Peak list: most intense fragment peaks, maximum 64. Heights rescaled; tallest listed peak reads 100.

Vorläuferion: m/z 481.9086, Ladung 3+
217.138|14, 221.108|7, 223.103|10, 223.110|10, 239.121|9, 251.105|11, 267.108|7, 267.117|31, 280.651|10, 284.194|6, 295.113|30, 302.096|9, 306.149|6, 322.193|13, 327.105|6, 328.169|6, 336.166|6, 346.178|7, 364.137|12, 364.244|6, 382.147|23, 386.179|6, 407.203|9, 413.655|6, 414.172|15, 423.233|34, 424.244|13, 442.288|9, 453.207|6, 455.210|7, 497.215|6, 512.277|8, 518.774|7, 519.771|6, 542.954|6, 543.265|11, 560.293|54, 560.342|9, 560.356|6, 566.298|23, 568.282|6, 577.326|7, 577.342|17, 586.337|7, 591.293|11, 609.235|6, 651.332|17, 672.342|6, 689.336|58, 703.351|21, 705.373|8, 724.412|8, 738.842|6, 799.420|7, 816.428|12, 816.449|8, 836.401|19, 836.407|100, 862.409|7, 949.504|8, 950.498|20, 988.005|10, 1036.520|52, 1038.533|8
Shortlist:
* IMYSIFEHTFR | almost certain, 99%
Molecular formula: C68H98N16O17S; Monoisotopic mass: 1442.7017 Da; Backbone bonds with an ion: 7 of 10; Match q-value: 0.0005; Order not shown by the fragments: I1-Y3, F10-R11
Fragment ions:
ion	m/z
y(6)	836.407
y(5)	689.336
y(4)	560.293
y(8)	1036.520
y(3)	423.233
int(MY-CO)	267.117
int(MY)	295.113
int(MYS)	382.147
a(2)	217.138
y(2)	322.193
y(4)-NH3	543.265
int(YS)	251.105
y(9)-H2O²⁺	591.293
y(4)²⁺	280.651
int(YS-CO)	223.110
y(7)	949.504
int(EH)	267.108
y(8)³⁺	346.178
y(8)²⁺	518.774
y(5)-H2O²⁺	336.166

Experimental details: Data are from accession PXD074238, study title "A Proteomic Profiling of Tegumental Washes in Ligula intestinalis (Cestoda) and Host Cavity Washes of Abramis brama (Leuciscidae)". Recorded for this sample: extract: PBS wash with protease inhibitors. Proteolytic enzyme: trypsin. Data acquired on timsTOF Pro.